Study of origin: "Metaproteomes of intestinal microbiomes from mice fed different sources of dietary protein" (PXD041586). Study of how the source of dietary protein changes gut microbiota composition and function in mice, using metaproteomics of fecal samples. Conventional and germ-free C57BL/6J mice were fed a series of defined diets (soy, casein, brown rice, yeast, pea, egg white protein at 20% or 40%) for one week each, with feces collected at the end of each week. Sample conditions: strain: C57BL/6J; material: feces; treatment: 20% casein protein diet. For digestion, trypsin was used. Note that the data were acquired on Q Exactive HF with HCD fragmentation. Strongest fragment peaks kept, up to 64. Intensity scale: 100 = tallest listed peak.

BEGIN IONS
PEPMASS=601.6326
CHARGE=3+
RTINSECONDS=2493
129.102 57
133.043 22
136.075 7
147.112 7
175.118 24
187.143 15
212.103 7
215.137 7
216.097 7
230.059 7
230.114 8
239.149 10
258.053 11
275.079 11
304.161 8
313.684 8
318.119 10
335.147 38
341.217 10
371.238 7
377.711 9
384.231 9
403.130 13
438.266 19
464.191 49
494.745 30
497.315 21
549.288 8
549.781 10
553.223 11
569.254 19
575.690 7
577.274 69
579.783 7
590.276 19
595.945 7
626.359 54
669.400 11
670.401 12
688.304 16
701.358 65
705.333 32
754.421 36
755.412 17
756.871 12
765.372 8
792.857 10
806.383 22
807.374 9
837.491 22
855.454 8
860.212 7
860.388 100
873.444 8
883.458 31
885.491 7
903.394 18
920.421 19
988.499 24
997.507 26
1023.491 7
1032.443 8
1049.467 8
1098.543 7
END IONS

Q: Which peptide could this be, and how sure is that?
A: VRQLEQENTQLEC[Carbamidomethyl]R
Confidence: 99%
Could also be: none found

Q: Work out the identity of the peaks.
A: 133.04 immonium C(cam), 175.12 y1, 212.10 int. TQ-H2O, 216.10 int. NT, 230.11 int. TQ, 239.15 b2-NH3, 313.68 b5 2+, 318.12 y2-NH3, 335.15 y2, 377.71 b6 2+, 384.23 b3, 464.19 y3, 497.32 b4, 549.78 b9 2+, 577.27 y4, 595.95 parent-NH3 3+, 626.36 b5, 688.30 y5-NH3, 705.33 y5, 754.42 b6, 806.38 y6, 883.46 b7, 903.39 y7-NH3, 920.42 y7, 997.51 b8, 1032.44 y8-NH3, 1049.47 y8, 1098.54 b9

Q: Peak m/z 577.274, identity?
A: m/z 577.274 is y4: the last 4 residues (LECR), charge 1+.

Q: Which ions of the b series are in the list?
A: b3, b4, b5, b6, b7, b8 and b9.